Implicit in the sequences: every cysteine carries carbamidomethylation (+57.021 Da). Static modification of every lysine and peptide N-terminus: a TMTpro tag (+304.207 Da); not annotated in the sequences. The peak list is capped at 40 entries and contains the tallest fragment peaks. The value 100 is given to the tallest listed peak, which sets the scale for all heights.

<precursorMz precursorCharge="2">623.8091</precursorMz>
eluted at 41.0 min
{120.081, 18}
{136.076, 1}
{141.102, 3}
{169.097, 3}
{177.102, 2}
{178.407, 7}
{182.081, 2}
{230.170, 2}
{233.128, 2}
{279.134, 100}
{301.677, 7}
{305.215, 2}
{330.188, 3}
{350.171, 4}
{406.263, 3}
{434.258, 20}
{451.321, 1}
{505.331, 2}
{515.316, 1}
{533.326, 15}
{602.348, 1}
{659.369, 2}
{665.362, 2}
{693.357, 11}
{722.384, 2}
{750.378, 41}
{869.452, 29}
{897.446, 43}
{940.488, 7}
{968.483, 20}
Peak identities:
120.081,immonium F
136.076,immonium Y
141.102,internal AP-CO
169.097,internal AP
182.081,y1
279.134,y2
305.215,intact tag
350.171,y3
406.263,a1
434.258,b1
505.331,a2
515.316,b2-H2O
533.326,b2
665.362,a3
693.357,b3
722.384,a4
750.378,b4
869.452,a5
897.446,b5
940.488,a6
968.483,b6
Shortlist:
1) EVCGFAPY (prob. 99%)
Modified residues: only the fixed ones | Precursor error: +1.0 ppm | Share of listed intensity explained: 92% | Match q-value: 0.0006 | Peptide ends: one end was not made by the enzyme | Order not fixed by the main ion series: none

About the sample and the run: The sample comes from Homo sapiens. Conditions of this sample: strain: HCT116; material: cell lysate; extract: soluble fraction after 48-58 °C heat gradient; multiplexed treatments: water control, O-acetyl-ADP-ribose, ADP-ribose, nicotinamide, NAD, AMP (1 mM each). The protease used was trypsin. Instrument: Orbitrap Fusion Lumos, HCD.